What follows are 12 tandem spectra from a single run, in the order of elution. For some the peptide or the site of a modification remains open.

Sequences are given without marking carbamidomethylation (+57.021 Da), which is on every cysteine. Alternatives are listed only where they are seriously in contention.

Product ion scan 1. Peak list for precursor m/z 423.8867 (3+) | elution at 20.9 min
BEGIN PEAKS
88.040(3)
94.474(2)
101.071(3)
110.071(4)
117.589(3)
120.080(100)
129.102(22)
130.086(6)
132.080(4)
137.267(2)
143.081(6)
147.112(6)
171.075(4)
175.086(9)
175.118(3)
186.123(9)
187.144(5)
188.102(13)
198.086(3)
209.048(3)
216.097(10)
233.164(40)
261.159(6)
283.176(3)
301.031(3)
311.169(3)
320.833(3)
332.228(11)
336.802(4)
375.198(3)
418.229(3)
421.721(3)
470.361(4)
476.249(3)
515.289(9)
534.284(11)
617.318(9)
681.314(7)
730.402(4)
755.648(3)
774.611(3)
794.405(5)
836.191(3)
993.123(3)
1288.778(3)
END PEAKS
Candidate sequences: {"FINTLM(+15.99)SDGKK": 0.99}
Modifications: oxidation on M6 | Monoisotopic mass: 1268.6435 Da | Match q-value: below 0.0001 | From protein: Small ribosomal subunit protein uS7 (rpsG, A0A0K2G9L3) | Observed mass: 1268.638 Da
Fragment annotation:
imm(D): 88.040
imm(F): 120.080
y1-H2O: 129.102
y1-NH3: 130.086
y1: 147.112
int(GK): 186.123
int(NT-CO): 188.102
int(NT-H2O): 198.086
int(NT): 216.097
a2: 233.164
b2: 261.159
y3: 332.228
b3: 375.198
b4: 476.249
y5: 534.284
y6: 681.314
y7-CH4SO: 730.402
y7: 794.405

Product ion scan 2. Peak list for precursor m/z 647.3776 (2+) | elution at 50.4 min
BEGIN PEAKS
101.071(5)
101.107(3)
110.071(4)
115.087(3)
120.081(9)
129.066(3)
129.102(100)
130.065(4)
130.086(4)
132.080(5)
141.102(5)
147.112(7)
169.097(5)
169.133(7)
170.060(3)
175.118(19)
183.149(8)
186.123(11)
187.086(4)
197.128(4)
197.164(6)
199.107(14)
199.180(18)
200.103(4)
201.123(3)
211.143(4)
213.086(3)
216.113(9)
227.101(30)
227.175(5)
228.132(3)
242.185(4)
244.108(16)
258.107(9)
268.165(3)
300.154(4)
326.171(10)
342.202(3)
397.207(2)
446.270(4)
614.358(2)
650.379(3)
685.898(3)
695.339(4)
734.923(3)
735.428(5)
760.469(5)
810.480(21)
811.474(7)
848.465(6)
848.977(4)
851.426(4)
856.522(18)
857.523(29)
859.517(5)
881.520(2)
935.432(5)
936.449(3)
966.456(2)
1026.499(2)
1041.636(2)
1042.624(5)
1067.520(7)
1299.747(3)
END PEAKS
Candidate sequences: {"LIDAAPVAPSAIR": 0.90}
Modifications: none | Monoisotopic mass: 1292.7452 Da | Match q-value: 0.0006 | From protein: N-ethylmaleimide reductase (nemA, A0A0K2G676) | Observed mass: 1292.741 Da
Fragment annotation:
y1: 175.118
a2: 199.180
b2: 227.175
b3: 342.202
y4: 446.270
y6: 614.358
y8: 810.480
y9: 881.520

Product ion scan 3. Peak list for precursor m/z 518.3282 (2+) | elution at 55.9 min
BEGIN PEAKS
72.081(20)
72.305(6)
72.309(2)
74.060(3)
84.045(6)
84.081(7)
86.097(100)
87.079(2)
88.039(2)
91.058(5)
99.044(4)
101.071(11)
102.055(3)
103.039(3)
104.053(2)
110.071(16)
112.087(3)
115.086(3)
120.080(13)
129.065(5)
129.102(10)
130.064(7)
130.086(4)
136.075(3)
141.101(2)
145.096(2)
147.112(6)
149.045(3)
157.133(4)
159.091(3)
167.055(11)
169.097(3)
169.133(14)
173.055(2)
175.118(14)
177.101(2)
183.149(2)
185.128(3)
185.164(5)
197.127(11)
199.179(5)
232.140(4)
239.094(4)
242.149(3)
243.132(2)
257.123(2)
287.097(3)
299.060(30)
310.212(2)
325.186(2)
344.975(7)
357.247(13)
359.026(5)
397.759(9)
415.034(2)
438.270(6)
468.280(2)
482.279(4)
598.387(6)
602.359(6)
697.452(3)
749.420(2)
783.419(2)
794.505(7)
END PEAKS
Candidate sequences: {"AGIPVLQPLK": 0.99}
Modifications: none | Monoisotopic mass: 1034.6488 Da | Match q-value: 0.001 | From protein: Methionyl-tRNA formyltransferase (fmt, A0A0K2G7B3) | Observed mass: 1034.642 Da
Fragment annotation:
imm(V): 72.081
imm(Q-NH3): 84.045
imm(K-NH3): 84.081
imm(L/I): 86.097
a2: 101.071
b2: 129.065
y1-H2O: 129.102
y1-NH3: 130.086
y1: 147.112
int(PV-CO): 169.133
int(PV): 197.127
b3: 242.149
int(IPV): 310.212
y3: 357.247
y7++: 397.759
b5: 438.270
y4-NH3: 468.280
y5: 598.387
y6: 697.452
y7: 794.505

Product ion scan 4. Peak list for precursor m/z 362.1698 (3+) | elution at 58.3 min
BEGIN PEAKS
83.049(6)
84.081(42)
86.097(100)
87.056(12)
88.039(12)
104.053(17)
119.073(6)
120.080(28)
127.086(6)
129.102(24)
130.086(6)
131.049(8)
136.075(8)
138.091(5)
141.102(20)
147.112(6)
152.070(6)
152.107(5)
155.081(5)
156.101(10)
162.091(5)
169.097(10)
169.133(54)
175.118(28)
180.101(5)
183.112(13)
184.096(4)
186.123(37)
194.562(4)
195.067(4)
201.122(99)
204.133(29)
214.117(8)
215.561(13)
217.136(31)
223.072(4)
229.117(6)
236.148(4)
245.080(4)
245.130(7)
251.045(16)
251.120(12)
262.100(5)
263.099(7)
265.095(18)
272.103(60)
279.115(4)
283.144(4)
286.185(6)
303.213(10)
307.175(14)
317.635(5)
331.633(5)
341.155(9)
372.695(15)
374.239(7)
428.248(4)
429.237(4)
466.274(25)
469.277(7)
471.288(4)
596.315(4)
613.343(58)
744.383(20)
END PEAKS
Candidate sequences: {"ISEM(+15.99)FQDAK": 0.65}
Observed mass: 1083.488 Da
Fragment annotation:
imm(K-NH3): 84.081
imm(L/I): 86.097
imm(D): 88.039
imm(M): 104.053
imm(F): 120.080
y1-H2O: 129.102
y1-NH3: 130.086
y1: 147.112
b2-H2O: 183.112
b2: 201.122

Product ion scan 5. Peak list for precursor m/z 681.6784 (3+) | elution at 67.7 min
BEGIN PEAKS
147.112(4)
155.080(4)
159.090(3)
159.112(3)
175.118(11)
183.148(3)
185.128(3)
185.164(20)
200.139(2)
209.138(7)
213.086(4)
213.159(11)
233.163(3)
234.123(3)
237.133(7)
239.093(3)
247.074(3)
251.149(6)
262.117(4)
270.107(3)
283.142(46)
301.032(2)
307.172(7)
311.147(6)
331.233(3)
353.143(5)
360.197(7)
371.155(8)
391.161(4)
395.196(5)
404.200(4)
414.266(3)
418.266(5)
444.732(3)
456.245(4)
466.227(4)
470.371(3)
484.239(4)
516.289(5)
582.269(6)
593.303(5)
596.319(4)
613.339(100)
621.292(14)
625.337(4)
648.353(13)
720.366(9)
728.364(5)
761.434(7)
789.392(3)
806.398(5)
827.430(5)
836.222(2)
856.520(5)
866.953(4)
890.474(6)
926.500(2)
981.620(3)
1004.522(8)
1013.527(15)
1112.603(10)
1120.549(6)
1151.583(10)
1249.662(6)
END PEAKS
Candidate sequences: {"YFPDGTIHVSVVDPGVGGAR": 0.99}
Modifications: none | Monoisotopic mass: 2042.0221 Da | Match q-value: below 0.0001 | From protein: Adenosyl-chloride synthase (NITMOv2_3319, A0A0K2GGF8) | Observed mass: 2042.013 Da
Fragment annotation:
int(PG): 155.080
y1: 175.118
int(HV-CO): 209.138
int(PD): 213.086
int(HV): 237.133
int(IH): 251.149
int(PDG): 270.107
a2: 283.142
y7++: 307.172
y4: 360.197
int(PDGT): 371.155
b8++: 466.227
int(PDGTI): 484.239
y6: 516.289
y7-NH3: 596.319
y7: 613.339
int(PDGTIH): 621.292
y13++: 625.337
y8: 728.364
y9: 827.430
y18++: 866.953
y10: 926.500
y11: 1013.527
y12: 1112.603
y13: 1249.662

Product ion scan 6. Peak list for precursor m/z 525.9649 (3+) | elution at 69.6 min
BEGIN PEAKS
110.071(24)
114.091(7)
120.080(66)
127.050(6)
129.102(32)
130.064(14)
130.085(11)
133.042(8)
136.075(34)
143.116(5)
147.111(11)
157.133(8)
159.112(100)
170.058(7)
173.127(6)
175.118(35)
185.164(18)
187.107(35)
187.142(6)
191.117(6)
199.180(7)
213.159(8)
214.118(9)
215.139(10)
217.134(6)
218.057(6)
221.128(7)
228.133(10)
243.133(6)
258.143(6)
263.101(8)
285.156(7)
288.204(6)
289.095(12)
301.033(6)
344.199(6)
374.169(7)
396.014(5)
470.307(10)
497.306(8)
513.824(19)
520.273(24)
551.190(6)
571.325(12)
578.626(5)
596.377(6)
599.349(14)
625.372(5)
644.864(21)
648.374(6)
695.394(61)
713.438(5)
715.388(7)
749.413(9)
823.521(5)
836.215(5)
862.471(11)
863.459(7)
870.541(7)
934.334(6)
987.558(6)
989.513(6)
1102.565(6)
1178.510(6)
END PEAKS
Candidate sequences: {"SVTFDRVEAGLLIR": 0.90}
Modifications: none | Monoisotopic mass: 1574.8780 Da | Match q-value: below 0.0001 | From protein: YhdP central domain-containing protein (NITMOv2_3250, A0A0K2GFA7) | Observed mass: 1574.873 Da
Fragment annotation:
imm(F): 120.080
a2: 159.112
y1: 175.118
b2: 187.107
int(FD): 263.101
y2: 288.204
y9++: 513.824
y11++: 644.864
y12++: 695.394
y8: 870.541

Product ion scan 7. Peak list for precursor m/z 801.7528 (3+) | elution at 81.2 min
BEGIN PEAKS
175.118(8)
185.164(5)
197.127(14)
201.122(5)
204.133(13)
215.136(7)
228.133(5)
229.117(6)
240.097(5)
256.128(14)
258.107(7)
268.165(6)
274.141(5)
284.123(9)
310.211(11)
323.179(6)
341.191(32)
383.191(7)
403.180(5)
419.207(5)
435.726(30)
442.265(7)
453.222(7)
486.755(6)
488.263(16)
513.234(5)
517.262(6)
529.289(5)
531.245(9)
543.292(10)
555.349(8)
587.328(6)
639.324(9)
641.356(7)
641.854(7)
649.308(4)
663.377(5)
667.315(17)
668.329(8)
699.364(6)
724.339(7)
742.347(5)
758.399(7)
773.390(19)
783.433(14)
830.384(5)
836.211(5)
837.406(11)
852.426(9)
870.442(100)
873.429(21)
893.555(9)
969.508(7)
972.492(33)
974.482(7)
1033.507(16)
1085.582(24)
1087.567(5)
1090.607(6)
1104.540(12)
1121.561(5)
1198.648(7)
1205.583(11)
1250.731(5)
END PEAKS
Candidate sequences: {"SSVEQKVDVLLTAYPGEVFHGK": 0.99}
Modifications: none | Monoisotopic mass: 2402.2482 Da | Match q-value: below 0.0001 | From protein: Putative Heavy metal efflux system, membrane fusion protein (NITMOv2_2615, A0A0K2GDK0) | Observed mass: 2402.237 Da
Fragment annotation:
int(LT-H2O): 197.127
int(VE-CO): 201.122
y2: 204.133
int(LT): 215.136
int(VE): 229.117
int(EQ-H2O): 240.097
b3-H2O: 256.128
int(EQ): 258.107
b3: 274.141
int(PGE): 284.123
y3-H2O: 323.179
y3: 341.191
int(PGEV): 383.191
b4: 403.180
y8++: 435.726
int(KVDV): 442.265
b9++: 486.755
y4: 488.263
b5-H2O: 513.234
y9++: 517.262
b5: 531.245
b10++: 543.292
y5: 587.328
b12-H2O++: 641.356
b12-NH3++: 641.854
int(PGEVFH): 667.315
b7: 758.399
y7: 773.390
y8-H2O: 852.426
y8: 870.442
b8: 873.429
b9: 972.492
y9: 1033.507
b10: 1085.582
y10: 1104.540
b11: 1198.648
y11: 1205.583

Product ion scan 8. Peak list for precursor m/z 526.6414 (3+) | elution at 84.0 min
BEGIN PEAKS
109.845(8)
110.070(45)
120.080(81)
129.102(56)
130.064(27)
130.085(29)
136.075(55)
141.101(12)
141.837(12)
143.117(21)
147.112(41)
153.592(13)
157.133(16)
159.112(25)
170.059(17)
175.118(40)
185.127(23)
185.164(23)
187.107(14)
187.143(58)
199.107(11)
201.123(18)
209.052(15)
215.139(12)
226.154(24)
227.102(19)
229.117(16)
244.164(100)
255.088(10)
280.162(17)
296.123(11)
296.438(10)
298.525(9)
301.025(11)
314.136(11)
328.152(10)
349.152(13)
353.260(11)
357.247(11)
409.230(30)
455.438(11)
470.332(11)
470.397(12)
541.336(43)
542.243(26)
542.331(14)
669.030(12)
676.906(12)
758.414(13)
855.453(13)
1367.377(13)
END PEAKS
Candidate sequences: {"IAVPSEIDIVPSLPK": 0.90}
Modifications: none | Monoisotopic mass: 1576.9076 Da | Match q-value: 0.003 | From protein: Acetate--CoA ligase (acsA, A0A0K2GF43) | Observed mass: 1576.902 Da
Fragment annotation:
y1-H2O: 129.102
y1-NH3: 130.085
y1: 147.112
a2: 157.133
b2: 185.127
y2-H2O: 226.154
y2: 244.164
y3: 357.247
y5: 541.336
int(PSEID): 542.243

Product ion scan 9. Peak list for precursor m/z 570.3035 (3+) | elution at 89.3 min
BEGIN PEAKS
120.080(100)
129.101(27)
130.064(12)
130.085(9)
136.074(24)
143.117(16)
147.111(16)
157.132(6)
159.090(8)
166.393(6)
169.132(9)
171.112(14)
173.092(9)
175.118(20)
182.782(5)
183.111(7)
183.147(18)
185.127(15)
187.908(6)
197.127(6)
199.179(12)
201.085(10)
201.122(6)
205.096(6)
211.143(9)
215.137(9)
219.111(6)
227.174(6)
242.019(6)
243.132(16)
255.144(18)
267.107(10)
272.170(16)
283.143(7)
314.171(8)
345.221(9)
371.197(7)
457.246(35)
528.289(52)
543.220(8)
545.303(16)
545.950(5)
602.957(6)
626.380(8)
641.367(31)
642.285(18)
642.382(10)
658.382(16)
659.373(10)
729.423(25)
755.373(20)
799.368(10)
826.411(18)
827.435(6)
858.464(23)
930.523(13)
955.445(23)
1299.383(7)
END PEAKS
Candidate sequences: {"HEFEVIAELLAGQPR": 0.99}
Modifications: none | Monoisotopic mass: 1707.8944 Da | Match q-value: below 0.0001 | From protein: Putative Phosphotransferase (NITMOv2_3741, A0A0K2GHM3) | Observed mass: 1707.889 Da
Fragment annotation:
imm(F): 120.080
int(IA-CO): 157.132
int(AE-CO): 173.092
y1: 175.118
int(IA): 185.127
int(LL-CO): 199.179
int(AE): 201.085
int(EL-CO): 215.137
int(LL): 227.174
int(EL): 243.132
y2-NH3: 255.144
b2: 267.107
y2: 272.170
int(IAE): 314.171
y4: 457.246
y5: 528.289
b4: 543.220
y6: 641.367
b5: 642.285
b6: 755.373
b7: 826.411
b8: 955.445

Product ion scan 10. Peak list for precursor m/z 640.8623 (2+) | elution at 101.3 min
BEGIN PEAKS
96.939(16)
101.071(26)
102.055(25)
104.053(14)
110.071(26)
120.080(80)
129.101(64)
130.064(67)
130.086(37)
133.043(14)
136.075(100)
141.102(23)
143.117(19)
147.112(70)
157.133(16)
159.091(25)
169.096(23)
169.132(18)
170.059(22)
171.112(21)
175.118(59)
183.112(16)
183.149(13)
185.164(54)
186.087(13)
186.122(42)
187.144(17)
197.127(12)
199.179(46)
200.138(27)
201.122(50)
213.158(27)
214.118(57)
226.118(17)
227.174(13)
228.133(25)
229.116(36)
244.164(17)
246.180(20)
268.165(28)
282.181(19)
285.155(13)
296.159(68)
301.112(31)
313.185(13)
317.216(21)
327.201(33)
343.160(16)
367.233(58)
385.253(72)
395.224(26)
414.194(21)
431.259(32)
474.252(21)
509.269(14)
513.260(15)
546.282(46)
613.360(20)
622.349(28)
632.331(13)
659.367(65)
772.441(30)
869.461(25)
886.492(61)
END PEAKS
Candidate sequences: {"(-17.03)-QALVNLLDNAVK": 0.99}
Modifications: cyclisation to pyroglutamate on the N-terminus | Monoisotopic mass: 1279.7136 Da | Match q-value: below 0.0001 | From protein: histidine kinase (NITMOv2_1523, A0A0K2GAI2) | Observed mass: 1279.710 Da
Fragment annotation:
imm(Q): 101.071
y1-H2O: 129.101
y1-NH3: 130.086
y1: 147.112
y2: 246.180
a3: 268.165
int(NAV): 285.155
b3: 296.159
int(DNA): 301.112
y3: 317.216
int(LVN): 327.201
int(LDN): 343.160
a4: 367.233
b4: 395.224
int(LDNA): 414.194
y4: 431.259
b5: 509.269
y5: 546.282
b6: 622.349
y6: 659.367
y8-NH3: 869.461
y8: 886.492

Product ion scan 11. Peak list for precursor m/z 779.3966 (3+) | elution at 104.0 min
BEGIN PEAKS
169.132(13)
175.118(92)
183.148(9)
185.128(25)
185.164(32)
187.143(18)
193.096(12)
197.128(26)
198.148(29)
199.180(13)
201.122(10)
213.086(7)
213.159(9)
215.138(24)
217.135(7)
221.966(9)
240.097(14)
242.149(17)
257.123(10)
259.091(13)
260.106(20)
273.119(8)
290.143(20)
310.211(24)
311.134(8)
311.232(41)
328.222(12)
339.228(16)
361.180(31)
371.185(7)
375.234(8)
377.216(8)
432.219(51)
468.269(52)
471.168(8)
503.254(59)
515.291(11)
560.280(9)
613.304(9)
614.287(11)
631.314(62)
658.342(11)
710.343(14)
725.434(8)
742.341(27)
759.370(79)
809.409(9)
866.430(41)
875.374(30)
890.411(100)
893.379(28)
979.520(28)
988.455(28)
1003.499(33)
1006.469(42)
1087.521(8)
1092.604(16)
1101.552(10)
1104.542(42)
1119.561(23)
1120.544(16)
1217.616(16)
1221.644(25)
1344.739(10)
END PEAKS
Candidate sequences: {"LAGYEEETLLLTLMQQAAADR": 0.99}
Modifications: none | Monoisotopic mass: 2335.1730 Da | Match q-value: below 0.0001 | From protein: PD-(D/E)XK endonuclease-like domain-containing protein (NITMOv2_2265, A0A0K2GCJ3) | Observed mass: 2335.168 Da
Fragment annotation:
y1: 175.118
b2: 185.128
int(TL-CO): 187.143
int(TL-H2O): 197.128
int(TL): 215.138
b3: 242.149
int(QQ): 257.123
int(EE): 259.091
int(MQ): 260.106
y2-NH3: 273.119
y2: 290.143
int(TLL-H2O): 310.211
int(TLL): 328.222
y3: 361.180
y7-H2O++: 371.185
y4: 432.219
y5: 503.254
y6-H2O: 613.304
y6-NH3: 614.287
y6: 631.314
y7-NH3: 742.341
y7: 759.370
b8-H2O: 875.374
y8: 890.411
b8: 893.379
b9-H2O: 988.455
y9: 1003.499
b9: 1006.469
y10-NH3: 1087.521
b10-H2O: 1101.552
y10: 1104.542
b10: 1119.561
y11: 1217.616

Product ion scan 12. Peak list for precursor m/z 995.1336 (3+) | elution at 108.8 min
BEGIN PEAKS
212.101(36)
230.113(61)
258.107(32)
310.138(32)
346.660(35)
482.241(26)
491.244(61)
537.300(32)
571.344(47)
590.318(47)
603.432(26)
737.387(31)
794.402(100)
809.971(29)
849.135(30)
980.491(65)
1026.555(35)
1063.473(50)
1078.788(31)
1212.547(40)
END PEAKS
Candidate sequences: {"SSTQLDVKPPDPLFSCCAWGFVGGTEK": 0.60}
Observed mass: 2982.379 Da
Fragment annotation:
int(TQ): 230.113
b3-H2O: 258.107
y5: 491.244
y6: 590.318
y7: 737.387
y8: 794.402
y9: 980.491

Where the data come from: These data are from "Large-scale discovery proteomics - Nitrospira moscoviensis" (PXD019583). Sample organism: Nitrospira moscoviensis. The proteins were cleaved with trypsin. These spectra were measured on Q Exactive.